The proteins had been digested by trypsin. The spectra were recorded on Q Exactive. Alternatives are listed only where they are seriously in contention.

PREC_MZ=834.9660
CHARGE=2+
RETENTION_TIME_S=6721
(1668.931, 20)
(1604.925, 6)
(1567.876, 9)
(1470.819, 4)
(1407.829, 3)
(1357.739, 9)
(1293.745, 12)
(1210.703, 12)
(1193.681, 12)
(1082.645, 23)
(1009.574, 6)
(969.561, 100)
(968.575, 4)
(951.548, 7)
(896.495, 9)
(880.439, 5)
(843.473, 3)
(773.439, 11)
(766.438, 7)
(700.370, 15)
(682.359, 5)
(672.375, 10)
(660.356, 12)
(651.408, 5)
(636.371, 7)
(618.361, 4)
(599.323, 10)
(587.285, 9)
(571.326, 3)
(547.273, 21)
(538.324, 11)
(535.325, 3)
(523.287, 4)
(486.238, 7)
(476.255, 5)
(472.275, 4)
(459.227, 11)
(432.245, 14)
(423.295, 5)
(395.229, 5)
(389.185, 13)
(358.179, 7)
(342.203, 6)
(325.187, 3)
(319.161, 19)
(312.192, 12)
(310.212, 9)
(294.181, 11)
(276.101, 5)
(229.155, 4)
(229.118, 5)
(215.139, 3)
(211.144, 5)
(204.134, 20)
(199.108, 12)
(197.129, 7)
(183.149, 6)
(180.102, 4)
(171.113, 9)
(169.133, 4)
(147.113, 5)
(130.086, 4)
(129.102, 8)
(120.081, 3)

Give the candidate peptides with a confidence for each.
{"TPLM[Oxidation]QLPVLIDLN[Deamidated]GK": "almost certain"}

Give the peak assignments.
y1-H2O 129.102, y1-NH3 130.086, y1 147.113, int PV-CO 169.133, a2 171.113, int PL-CO 183.149, int PV 197.129, b2 199.108, y2 204.134, int PL 211.144, int ID 229.118, int M[Oxidation]Q 276.101, b3-H2O 294.181, int LPV 310.212, b3 312.192, y3 319.161, int LID 342.203, int PLM[Oxidation] 358.179, int LM[Oxidation]Q 389.185, b4-CH4SO 395.229, int LPVL 423.295, y4 432.245, b4 459.227, int PLM[Oxidation]Q 486.238, b5-CH4SO 523.287, int PVLID 538.324, y5 547.273, b5 587.285, int PLM[Oxidation]QL 599.323, b6-CH4SO 636.371, int PVLIDL 651.408, y6 660.356, a6 672.375, b6-H2O 682.359, b6 700.370, y7 773.439, b8 896.495, y9-H2O 951.548, y9 969.561, b9 1009.574, y10 1082.645, y11-NH3 1193.681, y11 1210.703, y12-CH4SO 1293.745, y12 1357.739, y13 1470.819, y14 1567.876, prec 1668.931

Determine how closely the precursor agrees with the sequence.
Since the calculated m/z is 834.9657, the error works out to +0.4 ppm.